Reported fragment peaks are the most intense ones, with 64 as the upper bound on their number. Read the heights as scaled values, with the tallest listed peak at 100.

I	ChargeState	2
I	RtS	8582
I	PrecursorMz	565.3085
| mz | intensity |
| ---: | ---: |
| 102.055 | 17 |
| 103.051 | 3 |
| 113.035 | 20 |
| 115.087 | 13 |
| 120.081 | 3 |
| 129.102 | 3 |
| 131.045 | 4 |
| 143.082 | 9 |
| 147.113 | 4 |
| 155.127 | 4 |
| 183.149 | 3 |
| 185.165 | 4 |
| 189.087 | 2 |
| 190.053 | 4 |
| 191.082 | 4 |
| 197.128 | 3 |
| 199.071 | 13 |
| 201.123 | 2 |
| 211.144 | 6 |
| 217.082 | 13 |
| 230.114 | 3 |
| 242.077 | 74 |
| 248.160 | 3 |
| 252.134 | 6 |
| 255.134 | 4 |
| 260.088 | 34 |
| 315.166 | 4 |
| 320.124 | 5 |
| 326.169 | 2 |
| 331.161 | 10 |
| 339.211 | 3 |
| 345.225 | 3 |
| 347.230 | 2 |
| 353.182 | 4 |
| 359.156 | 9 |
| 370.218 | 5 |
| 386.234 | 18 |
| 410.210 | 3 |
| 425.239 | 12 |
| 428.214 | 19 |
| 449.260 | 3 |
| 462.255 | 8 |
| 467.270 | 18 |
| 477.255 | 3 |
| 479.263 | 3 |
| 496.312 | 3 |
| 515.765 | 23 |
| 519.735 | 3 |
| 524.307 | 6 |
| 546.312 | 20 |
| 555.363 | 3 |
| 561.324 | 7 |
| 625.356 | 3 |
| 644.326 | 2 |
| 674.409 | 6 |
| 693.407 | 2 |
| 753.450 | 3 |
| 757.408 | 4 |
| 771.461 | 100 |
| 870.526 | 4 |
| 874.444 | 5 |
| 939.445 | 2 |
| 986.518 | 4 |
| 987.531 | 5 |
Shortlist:
  [Carbamyl]-SEVPLVDVTK, very strong
Modified residues: carbamylation on the N-terminus | Precursor mass error: -0.2 ppm | Explained intensity: 58% | From protein: Unconventional myosin-Ib (MYO1B, O43795) | Location: 1027-1036 | Species: Homo sapiens | Precursor neutral mass: 1128.602 Da
Annotation:
mz,ion
771.461,y7
242.077,b2-H2O
260.088,b2
386.234,y7 2+
102.055,immonium E
425.239,internal PLVD
331.161,a3
359.156,b3
462.255,y4
561.324,y5
674.409,y6
524.307,internal PLVDV
211.144,internal PL
147.113,y1
870.526,y8
131.045,b1
129.102,y1-H2O
103.051,a1
625.356,internal PLVDVT
248.160,y2
753.450,y7-H2O
197.128,internal VP
183.149,internal PL-CO
347.230,y3
326.169,internal EVP
201.123,internal VT

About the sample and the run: The sample material stems from Homo sapiens. Sample conditions: material: cells; strain: 143B.TK- and its rho0 derivative (mixed); method: SILAC labelling, Q Exactive; silac mix: rho0 cells versus parental 143B.TK- cells. Peptides were produced with trypsin as the protease. Fragment ions were generated by HCD.